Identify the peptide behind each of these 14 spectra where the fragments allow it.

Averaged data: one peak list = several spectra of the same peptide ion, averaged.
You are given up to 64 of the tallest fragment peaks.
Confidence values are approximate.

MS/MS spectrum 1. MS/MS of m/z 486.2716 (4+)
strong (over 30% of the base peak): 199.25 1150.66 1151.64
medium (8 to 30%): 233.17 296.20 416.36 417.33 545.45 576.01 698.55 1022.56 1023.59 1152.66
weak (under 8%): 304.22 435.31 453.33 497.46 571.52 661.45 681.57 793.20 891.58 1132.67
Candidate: LLIITTHPYTEDEIRK - probable, 90%
PTMs: none; Elemental formula: C88H144N22O27; Monoisotopic mass: 1941.0571 Da
What each peak is:
a2: 199.25
y3: 416.36
b4-18: 435.31
b4: 453.33
y12^3: 497.46
y4: 545.45
y9^2: 576.01
y13-18^2: 793.20
y9-18: 1132.67
y9: 1150.66
y9 iso1: 1151.64

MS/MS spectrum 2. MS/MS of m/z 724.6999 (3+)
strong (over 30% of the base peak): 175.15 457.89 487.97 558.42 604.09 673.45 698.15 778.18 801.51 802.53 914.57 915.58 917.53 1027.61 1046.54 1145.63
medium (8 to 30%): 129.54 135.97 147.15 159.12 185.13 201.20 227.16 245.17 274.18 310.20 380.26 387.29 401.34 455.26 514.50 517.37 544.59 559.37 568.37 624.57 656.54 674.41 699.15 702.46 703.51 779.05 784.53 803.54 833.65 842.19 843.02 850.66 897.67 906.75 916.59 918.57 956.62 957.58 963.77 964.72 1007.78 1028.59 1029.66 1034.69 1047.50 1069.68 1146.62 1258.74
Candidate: M[Oxidation]AKPEEVLIVEDEN[Deamidated]GNIVR - probable, 90% / M[Oxidation]AKPEEVLIVEDENGN[Deamidated]IVR - outside chance, 10%
Same sequence; the site is what is uncertain.
PTMs: oxidation on M1 and deamidation on N14; Elemental formula: C92H154N24O34S; Monoisotopic mass: 2171.0780 Da
What each peak is, assuming the first:
y1: 175.15
b2-18: 201.20
y2: 274.18
y3: 387.29
b7^2: 401.34
b8^2: 457.89
b9^2: 514.50
y5: 558.42
y5 iso1: 559.37
y6: 673.45
b6: 702.46
b6 iso1: 703.51
b7-17 or y7-18: 784.53
b7: 801.51
y7: 802.53
y7 iso1: 803.54
b8: 914.57
b8 iso1: 915.58
y8: 917.53
y8 iso1: 918.57
b9: 1027.61
b9 iso1: 1028.59
y9: 1046.54
y9 iso1: 1047.50
y10: 1145.63
y10 iso1: 1146.62
y11: 1258.74

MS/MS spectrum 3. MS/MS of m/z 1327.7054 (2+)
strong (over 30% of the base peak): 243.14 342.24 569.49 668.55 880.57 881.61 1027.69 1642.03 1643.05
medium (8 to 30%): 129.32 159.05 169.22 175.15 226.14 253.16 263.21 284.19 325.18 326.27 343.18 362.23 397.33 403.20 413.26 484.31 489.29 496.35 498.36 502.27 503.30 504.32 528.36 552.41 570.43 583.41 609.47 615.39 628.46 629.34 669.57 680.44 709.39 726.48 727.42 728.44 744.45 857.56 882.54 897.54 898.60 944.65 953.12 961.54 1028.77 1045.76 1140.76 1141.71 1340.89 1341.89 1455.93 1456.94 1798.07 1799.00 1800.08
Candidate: NQVADTDIGVSVDSIIFPDVPIALR - secure, 99%
PTMs: none; Elemental formula: C118H192N30O39; Monoisotopic mass: 2653.3963 Da
What each peak is:
y1: 175.15
b2-17: 226.14
b2: 243.14
b3-17: 325.18
b3: 342.24
b4: 413.26
b5: 528.36
y5-17: 552.41
y5: 569.49
y5 iso1: 570.43
b6: 629.34
y6: 668.55
y6 iso1: 669.57
b7-18: 726.48
b7-17: 727.42
y13^2: 728.44
b7: 744.45
b8: 857.56
y8: 880.57
y8 iso1: 881.61
b9-17: 897.54
y9: 1027.69
y9 iso1: 1028.77
y10: 1140.76
y10 iso1: 1141.71
y12: 1340.89
y12 iso1: 1341.89
y13: 1455.93
y13 iso1: 1456.94
y15: 1642.03
y15 iso1: 1643.05
y17: 1798.07
y17 iso1: 1799.00

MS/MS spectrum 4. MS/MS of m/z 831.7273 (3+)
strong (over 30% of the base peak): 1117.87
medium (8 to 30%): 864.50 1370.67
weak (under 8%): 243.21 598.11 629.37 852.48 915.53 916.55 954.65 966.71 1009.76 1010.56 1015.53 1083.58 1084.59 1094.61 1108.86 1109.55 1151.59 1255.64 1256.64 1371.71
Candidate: MREQQPLAEGDDTRFNETDIK - probable, 90%
PTMs: none; Elemental formula: C103H165N31O39S; Monoisotopic mass: 2492.1602 Da
What each peak is:
b8: 954.65
b17^2: 1009.76
b9: 1083.58
b9 iso1: 1084.59
b19^2: 1117.87
b11: 1255.64
b11 iso1: 1256.64
b12: 1370.67
b12 iso1: 1371.71

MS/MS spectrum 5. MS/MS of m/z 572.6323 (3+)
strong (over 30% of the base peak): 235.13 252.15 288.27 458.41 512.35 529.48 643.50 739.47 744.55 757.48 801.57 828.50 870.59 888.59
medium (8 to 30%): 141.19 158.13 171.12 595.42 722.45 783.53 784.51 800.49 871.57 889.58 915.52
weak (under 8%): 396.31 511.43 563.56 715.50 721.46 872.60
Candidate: NHIFTSGASGTNAAVIR - secure, 99%
PTMs: none; Elemental formula: C73H118N24O24; Monoisotopic mass: 1714.8751 Da
What each peak is:
y1-17: 158.13
b2-17: 235.13
b2: 252.15
y2: 288.27
y4: 458.41
y5-18: 511.43
b4: 512.35
y5: 529.48
b5-18: 595.42
y6: 643.50
b7-18: 739.47
y7: 744.55
b7: 757.48
y8-18: 783.53
a8: 800.49
y8 or y16^2: 801.57
b8: 828.50
y9: 888.59
y9 iso1: 889.58
b9: 915.52

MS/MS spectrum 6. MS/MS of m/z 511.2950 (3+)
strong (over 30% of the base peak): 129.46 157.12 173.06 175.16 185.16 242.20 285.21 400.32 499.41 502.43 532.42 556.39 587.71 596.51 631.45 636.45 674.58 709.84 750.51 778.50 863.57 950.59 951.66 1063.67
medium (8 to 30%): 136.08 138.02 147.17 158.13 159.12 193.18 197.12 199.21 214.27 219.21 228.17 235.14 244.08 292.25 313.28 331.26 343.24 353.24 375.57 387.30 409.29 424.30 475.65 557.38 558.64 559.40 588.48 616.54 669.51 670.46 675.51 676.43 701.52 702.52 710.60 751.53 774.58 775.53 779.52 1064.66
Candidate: LAGVQLSINHVGPAR - secure, 99%
PTMs: none; Elemental formula: C67H114N22O19; Monoisotopic mass: 1530.8631 Da
What each peak is:
a2 or y1-18: 157.12
y1: 175.16
b2: 185.16
a3: 214.27
y2-18: 228.17
b3: 242.20
a4: 313.28
y3: 343.24
y4: 400.32
y5: 499.41
y10^2: 532.42
y11^2: 596.51
y6: 636.45
b7: 669.51
b14-18^2: 670.46
y13^2: 674.58
y14^2: 709.84
y7: 750.51
y7 iso1: 751.53
y8: 863.57
y9: 950.59
y9 iso1: 951.66
y10: 1063.67
y10 iso1: 1064.66

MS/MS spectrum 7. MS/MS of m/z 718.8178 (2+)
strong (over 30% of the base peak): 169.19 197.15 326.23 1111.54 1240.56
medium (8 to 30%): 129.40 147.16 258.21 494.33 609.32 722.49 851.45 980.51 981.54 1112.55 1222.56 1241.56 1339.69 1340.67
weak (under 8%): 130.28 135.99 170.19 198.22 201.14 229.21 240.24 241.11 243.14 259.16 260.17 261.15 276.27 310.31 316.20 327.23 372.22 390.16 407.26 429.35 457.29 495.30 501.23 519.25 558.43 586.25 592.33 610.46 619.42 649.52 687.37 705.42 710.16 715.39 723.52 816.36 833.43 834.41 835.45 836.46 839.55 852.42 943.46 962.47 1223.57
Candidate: PVEMEEIDSMEK - secure, 99%
PTMs: none; Elemental formula: C59H97N13O24S2; Monoisotopic mass: 1435.6211 Da
What each peak is:
y1: 147.16
a2: 169.19
b2: 197.15
y2-18: 258.21
y2: 276.27
b3: 326.23
y3-17: 390.16
y3: 407.26
a4: 429.35
b4: 457.29
y4: 494.33
y4 iso1: 495.30
a5: 558.43
b5: 586.25
y5-17: 592.33
y5: 609.32
y5 iso1: 610.46
a6: 687.37
y6-17: 705.42
b6: 715.39
y6: 722.49
y6 iso1: 723.52
y7-18: 833.43
y7: 851.45
y7 iso1: 852.42
b8: 943.46
y8-18: 962.47
y8: 980.51
y8 iso1: 981.54
y9: 1111.54
y9 iso1: 1112.55
y10-18: 1222.56
y10: 1240.56
y10 iso1: 1241.56
y11: 1339.69
y11 iso1: 1340.67

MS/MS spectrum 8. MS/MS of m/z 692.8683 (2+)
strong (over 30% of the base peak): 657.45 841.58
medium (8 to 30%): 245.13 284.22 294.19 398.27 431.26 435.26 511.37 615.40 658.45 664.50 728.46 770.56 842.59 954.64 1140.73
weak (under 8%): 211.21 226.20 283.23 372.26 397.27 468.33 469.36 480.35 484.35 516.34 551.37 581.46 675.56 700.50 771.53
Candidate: M[Oxidation]PWLAIPQGDIK - probable, 90%
PTMs: oxidation on M1; Elemental formula: C64H101N15O17S; Monoisotopic mass: 1383.7221 Da
What each peak is:
b2: 245.13
b3: 431.26
a4: 516.34
b5: 615.40
y6: 657.45
y6 iso1: 658.45
a6: 700.50
b6: 728.46
y7: 770.56
y7 iso1: 771.53
y8: 841.58
y8 iso1: 842.59
y9: 954.64
y10: 1140.73

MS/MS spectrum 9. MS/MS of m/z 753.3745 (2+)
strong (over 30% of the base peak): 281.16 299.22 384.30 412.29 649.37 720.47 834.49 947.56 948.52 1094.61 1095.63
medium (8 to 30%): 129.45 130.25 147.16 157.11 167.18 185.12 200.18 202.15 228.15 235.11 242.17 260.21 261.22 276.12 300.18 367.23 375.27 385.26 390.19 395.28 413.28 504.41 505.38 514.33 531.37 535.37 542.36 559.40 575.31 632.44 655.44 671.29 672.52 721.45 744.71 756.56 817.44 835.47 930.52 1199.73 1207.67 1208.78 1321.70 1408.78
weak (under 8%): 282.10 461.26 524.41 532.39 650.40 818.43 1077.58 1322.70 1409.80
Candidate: PSNLFLNANC[Carbamidomethyl]DLK - secure, 99%
PTMs: carbamidomethylation on C10; Elemental formula: C65H104N18O21S; Monoisotopic mass: 1504.7344 Da
What each peak is:
y1: 147.16
a2: 157.11
b2-18: 167.18
b2: 185.12
y2-18: 242.17
y2: 260.21
b3-18: 281.16
b3: 299.22
y3: 375.27
a4: 384.30
b4-17: 395.28
b4: 412.29
b4 iso1: 413.28
a5: 531.37
y4: 535.37
b5-17: 542.36
b5: 559.40
y5-17: 632.44
y5: 649.37
y5 iso1: 650.40
b6-17: 655.44
b6: 672.52
y6: 720.47
y6 iso1: 721.45
prec-18^2: 744.71
y7-17: 817.44
y7: 834.49
y7 iso1: 835.47
y8-17: 930.52
y8: 947.56
y8 iso1: 948.52
y9-17: 1077.58
y9: 1094.61
y9 iso1: 1095.63
y10: 1207.67
y10 iso1: 1208.78
y11: 1321.70
y11 iso1: 1322.70
y12: 1408.78
y12 iso1: 1409.80

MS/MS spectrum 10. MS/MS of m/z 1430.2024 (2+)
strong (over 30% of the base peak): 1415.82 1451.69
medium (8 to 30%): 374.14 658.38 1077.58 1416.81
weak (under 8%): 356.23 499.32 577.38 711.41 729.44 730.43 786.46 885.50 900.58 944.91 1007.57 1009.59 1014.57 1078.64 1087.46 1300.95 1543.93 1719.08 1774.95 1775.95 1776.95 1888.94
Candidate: MEAAAAAAGVELGSSKPQIATQAEMAEAR - probable, 90%
PTMs: none; Elemental formula: C118H199N35O43S2; Monoisotopic mass: 2858.3902 Da
What each peak is:
y5: 577.38
y18^2: 944.91
y10: 1077.58
y10 iso1: 1078.64
y21^2: 1087.46
y13: 1415.82
y13 iso1: 1416.81
y14: 1543.93
y17: 1774.95
y17 iso1: 1775.95

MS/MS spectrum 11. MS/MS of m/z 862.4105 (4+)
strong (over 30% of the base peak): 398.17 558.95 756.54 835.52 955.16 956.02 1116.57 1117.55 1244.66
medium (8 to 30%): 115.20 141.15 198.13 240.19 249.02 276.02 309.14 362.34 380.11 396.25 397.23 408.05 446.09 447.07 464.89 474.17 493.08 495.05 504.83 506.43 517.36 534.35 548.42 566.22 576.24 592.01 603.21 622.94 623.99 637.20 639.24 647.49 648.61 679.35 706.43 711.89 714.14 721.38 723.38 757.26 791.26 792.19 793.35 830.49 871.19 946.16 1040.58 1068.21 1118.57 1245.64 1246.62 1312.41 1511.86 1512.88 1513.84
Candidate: M[Oxidation]TEDVQM[Oxidation]NDSEPQ[Deamidated]PAASAPAVGAPALSTLHHLK - uncertain, 60% / M[Oxidation]TEDVQ[Deamidated]M[Oxidation]NDSEPQPAASAPAVGAPALSTLHHLK - outside chance, 20% / M[Oxidation]TEDVQM[Oxidation]N[Deamidated]DSEPQPAASAPAVGAPALSTLHHLK - outside chance, 10%
Same sequence; the site is what is uncertain.
What each peak is, assuming the first:
b2: 249.02
y3: 397.23
b4: 493.08
y4: 534.35
y10^2: 558.95
y12^2: 622.94
y20^3: 637.20
y5: 647.49
y15^2: 756.54
y16^2: 792.19
y7 or y17^2: 835.52
y18^2: 871.19
y20-18^2: 946.16
y20^2: 955.16
y22^2: 1068.21
y10: 1116.57
y12: 1244.66
y12 iso1: 1245.64
b11: 1312.41
y15: 1511.86
y15 iso1: 1512.88

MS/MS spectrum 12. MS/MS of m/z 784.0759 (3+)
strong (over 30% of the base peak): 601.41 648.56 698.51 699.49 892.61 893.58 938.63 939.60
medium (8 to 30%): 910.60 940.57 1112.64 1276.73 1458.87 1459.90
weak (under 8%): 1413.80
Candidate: RAPPPPPPQHYGYPPPPPPYK - probable, 90%
PTMs: none; Elemental formula: C115H160N28O26; Monoisotopic mass: 2349.2059 Da
What each peak is:
y5: 601.41
b12^2: 648.56
y6: 698.51
y6 iso1: 699.49
y8: 892.61
y8 iso1: 893.58
a9: 910.60
b9: 938.63
b9 iso1: 939.60
y10: 1112.64
b13: 1458.87
b13 iso1: 1459.90

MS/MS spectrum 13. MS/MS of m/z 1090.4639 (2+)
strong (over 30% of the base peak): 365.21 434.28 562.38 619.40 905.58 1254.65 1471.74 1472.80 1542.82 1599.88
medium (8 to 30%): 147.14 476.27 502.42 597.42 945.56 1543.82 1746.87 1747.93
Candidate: LC[Carbamidomethyl]C[Carbamidomethyl]FGAGC[Carbamidomethyl]SDFTGQGSIASGK - probable, 90%
PTMs: carbamidomethylation on C2, carbamidomethylation on C3 and carbamidomethylation on C8; Elemental formula: C89H138N26O32S3; Monoisotopic mass: 2178.9133 Da
What each peak is:
y1: 147.14
b3: 434.28
y6: 562.38
y7: 619.40
y10: 905.58
y13: 1254.65
y15: 1471.74
y15 iso1: 1472.80
y16: 1542.82
y16 iso1: 1543.82
y17: 1599.88
y18: 1746.87
y18 iso1: 1747.93

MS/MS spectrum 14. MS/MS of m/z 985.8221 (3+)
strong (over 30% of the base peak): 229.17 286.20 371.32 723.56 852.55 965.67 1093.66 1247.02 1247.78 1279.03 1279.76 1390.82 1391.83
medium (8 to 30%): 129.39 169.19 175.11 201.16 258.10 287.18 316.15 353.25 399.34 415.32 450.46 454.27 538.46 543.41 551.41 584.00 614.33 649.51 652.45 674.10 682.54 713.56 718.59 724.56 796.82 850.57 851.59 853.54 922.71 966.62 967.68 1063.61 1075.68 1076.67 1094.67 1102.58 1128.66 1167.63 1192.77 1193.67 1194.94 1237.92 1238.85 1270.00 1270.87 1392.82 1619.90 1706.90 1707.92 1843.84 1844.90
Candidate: LDGLPAM[Oxidation]VQ[Deamidated]AVHSNDPTVQLEATTQFR - favoured, 75% / LDGLPAM[Oxidation]VQAVHSN[Deamidated]DPTVQLEATTQFR - outside chance, 20%
Same sequence; the site is what is uncertain.
What each peak is, assuming the first:
y1: 175.11
a2: 201.16
b2: 229.17
b3: 286.20
a4: 371.32
b4: 399.34
y3: 450.46
y4: 551.41
y5: 652.45
y6: 723.56
y6 iso1: 724.56
y7: 852.55
y7 iso1: 853.54
y16^2: 922.71
y8: 965.67
y8 iso1: 966.62
y9-18: 1075.68
y9-17: 1076.67
y9: 1093.66
y10: 1192.77
y10 iso1: 1193.67
y23^2: 1279.03
y12: 1390.82
y12 iso1: 1391.83
y14: 1619.90
y15: 1706.90
y15 iso1: 1707.92
y16: 1843.84
y16 iso1: 1844.90

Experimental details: Sample source (organism): Zea mays. Frag. method: HCD. Fragment tolerance: 0.5 m/z.